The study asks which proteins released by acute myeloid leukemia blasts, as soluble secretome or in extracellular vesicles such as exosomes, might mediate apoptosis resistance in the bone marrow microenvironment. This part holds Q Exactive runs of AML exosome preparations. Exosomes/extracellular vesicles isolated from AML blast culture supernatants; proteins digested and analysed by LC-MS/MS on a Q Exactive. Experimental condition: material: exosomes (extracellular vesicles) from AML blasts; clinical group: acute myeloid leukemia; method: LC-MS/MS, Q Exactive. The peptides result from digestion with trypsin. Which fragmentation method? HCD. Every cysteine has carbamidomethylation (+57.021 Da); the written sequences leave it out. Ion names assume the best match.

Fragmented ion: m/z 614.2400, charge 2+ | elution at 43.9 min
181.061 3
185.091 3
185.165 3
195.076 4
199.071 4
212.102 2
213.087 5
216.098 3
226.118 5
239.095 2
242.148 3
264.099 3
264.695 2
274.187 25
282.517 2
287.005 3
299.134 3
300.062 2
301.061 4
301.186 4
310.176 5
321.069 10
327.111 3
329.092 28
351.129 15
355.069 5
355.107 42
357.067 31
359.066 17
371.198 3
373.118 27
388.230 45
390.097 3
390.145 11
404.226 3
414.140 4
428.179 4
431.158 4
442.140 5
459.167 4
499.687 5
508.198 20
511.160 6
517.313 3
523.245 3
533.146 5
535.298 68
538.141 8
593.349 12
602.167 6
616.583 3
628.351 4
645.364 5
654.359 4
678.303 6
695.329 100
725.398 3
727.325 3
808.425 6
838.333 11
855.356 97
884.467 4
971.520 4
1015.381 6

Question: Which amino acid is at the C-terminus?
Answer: It is arginine (R).

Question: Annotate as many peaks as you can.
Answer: y2 at 274.187 | y3 at 388.230 | y4 at 535.298 | y5 at 695.329 | y6 at 855.356 | y6 2+ at 428.179 | y7 at 1015.381 | y7 2+ at 508.198 | b2 at 213.087 | b3 at 373.118 | b4 at 533.146 | y5-NH3 at 678.303 | y6-NH3 at 838.333 | y7-NH3 2+ at 499.687 | b2-H2O at 195.076 | b3-H2O at 355.107 | a2 at 185.091 | int(CC) at 321.069

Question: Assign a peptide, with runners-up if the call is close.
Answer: [Gln->pyro-Glu]-QTCCCFNVR [99%]

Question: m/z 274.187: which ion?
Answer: The ion y2 gives the peak at m/z 274.187; it corresponds to the last 2 residues (VR), charge 1+.

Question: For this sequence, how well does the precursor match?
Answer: The m/z calculates to 614.2388, so the error is +1.9 ppm.